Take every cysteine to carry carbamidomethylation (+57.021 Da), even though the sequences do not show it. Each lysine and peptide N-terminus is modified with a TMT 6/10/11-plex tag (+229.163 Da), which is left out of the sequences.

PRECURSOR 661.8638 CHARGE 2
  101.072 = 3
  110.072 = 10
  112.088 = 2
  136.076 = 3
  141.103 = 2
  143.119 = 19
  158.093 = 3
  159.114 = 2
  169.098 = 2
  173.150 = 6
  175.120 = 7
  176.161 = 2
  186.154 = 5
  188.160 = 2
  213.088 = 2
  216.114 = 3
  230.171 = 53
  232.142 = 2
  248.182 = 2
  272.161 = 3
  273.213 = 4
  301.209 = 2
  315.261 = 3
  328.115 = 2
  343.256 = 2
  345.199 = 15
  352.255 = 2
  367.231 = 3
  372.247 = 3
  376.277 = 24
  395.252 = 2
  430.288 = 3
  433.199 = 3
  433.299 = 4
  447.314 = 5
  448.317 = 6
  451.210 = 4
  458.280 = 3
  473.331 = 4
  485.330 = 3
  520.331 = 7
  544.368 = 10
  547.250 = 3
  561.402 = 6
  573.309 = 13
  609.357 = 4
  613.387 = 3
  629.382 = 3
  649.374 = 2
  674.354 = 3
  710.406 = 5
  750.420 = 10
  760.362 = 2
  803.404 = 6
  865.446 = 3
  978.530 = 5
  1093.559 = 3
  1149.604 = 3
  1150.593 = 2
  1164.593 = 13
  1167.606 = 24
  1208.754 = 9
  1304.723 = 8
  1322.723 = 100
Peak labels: 230.17 = intact tag; 345.20 = b1; 376.28 = y1; 430.29 = a2; 433.30 = y2; 458.28 = b2; 520.33 = y3; 573.31 = b3; 649.37 = y4; 674.35 = b4; 750.42 = y5; 803.40 = b5; 865.45 = y6; 978.53 = y7; 1322.72 = precursor
Leading candidate: DIDTESGK (0.99)
Modified residues: only the fixed ones; Theoretical neutral mass: 1321.7131 Da; Mass error: -0.0 ppm; Bonds covered: 7 of 7; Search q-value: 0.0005; Protein match: Putative translation initiation inhibitor (Endoribonuclease), YjgF-family (H16_A2660, Q0K8D1); Position in protein: 55-62; Species: Cupriavidus necator; Observed mass: 1321.713 Da; Order not fixed by the main ion series: none

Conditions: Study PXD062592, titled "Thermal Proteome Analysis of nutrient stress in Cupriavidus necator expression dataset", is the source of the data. Derived from Cupriavidus necator H16. Recorded for this sample: strain: H16; material: cells. The proteins were cleaved with trypsin. Instrument of acquisition: Q Exactive. Charge deconvolution was applied to those fragments whose charge was readable.